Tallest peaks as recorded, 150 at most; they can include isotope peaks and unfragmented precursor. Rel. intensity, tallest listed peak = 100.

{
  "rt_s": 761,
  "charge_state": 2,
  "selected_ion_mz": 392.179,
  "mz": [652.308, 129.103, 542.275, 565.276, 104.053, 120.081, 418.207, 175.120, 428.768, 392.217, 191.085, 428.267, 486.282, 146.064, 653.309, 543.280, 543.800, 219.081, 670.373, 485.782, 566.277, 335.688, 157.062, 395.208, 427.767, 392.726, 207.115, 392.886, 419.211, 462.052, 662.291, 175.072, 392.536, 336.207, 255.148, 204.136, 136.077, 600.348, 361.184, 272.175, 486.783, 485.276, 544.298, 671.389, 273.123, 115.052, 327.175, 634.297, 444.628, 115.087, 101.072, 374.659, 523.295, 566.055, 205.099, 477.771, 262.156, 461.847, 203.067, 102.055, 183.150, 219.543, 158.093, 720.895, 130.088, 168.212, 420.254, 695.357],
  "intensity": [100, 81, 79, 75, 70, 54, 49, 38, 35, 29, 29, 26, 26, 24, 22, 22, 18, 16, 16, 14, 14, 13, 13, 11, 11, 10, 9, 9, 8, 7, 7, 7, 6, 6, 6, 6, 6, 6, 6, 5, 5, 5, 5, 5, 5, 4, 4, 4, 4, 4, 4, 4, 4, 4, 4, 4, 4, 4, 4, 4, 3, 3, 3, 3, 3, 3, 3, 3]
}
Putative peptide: MSFGADR (almost certain)
PTMs: none | Monoisotopic mass: 782.3381 Da | Intensity explained: 45% | Bonds covered: 5 of 6 | Peptide ends: one end was not made by the enzyme
Peaks accounted for:
  104.053 imm(M)
  120.081 imm(F)
  158.093 y1-NH3
  175.120 y1
  191.085 a2
  205.099 internal FG
  219.081 b2
  273.123 y2-NH3
  361.184 y3
  418.207 y4
  419.211 y4 13C
  565.276 y5
  566.277 y5 13C
  634.297 y6-H2O
  652.308 y6
  653.309 y6 13C

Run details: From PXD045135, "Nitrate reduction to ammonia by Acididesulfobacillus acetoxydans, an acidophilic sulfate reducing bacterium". Sample source (organism): Acididesulfobacillus acetoxydans. The sample was digested using trypsin. MS instrument: Orbitrap Exploris 480 | fragmentation: HCD.